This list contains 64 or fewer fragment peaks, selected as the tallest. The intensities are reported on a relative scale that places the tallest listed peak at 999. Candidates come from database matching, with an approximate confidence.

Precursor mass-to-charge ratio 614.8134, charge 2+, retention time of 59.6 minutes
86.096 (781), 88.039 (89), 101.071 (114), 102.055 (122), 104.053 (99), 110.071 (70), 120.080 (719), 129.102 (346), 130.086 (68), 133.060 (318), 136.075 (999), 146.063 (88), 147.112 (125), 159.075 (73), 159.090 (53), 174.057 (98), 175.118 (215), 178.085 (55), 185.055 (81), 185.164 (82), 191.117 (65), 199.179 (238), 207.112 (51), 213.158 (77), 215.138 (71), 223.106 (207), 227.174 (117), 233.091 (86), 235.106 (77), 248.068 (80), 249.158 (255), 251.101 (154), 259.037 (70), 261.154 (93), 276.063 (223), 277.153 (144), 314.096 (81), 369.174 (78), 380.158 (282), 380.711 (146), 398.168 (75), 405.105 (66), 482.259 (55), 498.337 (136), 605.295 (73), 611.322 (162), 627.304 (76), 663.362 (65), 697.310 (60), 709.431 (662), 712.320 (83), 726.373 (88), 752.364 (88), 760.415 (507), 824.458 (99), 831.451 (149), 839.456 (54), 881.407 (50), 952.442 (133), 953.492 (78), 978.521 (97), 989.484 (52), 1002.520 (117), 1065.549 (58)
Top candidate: YSFAPSTTINK
Chance of being right: 0.99
Alternatives: -
Chemical formula: C56H85N13O18
Monoisotopic mass: 1227.6136 Da
Precursor mass error: -1.1 ppm
Backbone bonds with an ion: 7 of 10
Source protein: PDZ and LIM domain protein 7 (PDLIM7, A0A671UTD6)
Residues: 84-94
Precursor neutral mass: 1227.612 Da
Interpreted peaks: 86.096 [imm. L/I], 120.080 [imm. F], 129.102 [y1-H2O], 130.086 [y1-NH3], 136.075 [imm. Y], 147.112 [y1], 207.112 [int(SF-CO)], 215.138 [int(TI)], 223.106 [a2], 233.091 [b2-H2O], 235.106 [int(SF)], 251.101 [b2], 261.154 [y2], 380.158 [b3-H2O], 380.711 [y7++], 398.168 [b3], 663.362 [y6], 760.415 [y7], 831.451 [y8], 978.521 [y9], 1065.549 [y10]
Likely co-fragmented peptide: DC(cam)EDPNPLIR [z=2] - 175.118 [y1], 276.063 [b2], 405.105 [b3], 498.337 [y4], 709.431 [y6], 824.458 [y7], 953.492 [y8]

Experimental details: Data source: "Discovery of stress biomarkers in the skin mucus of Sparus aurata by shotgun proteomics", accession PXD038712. The specimen is from Sparus aurata. Conditions of this sample: material: skin mucus; treatment: repeated net-handling. The sample was digested using trypsin. These spectra were measured on Q Exactive.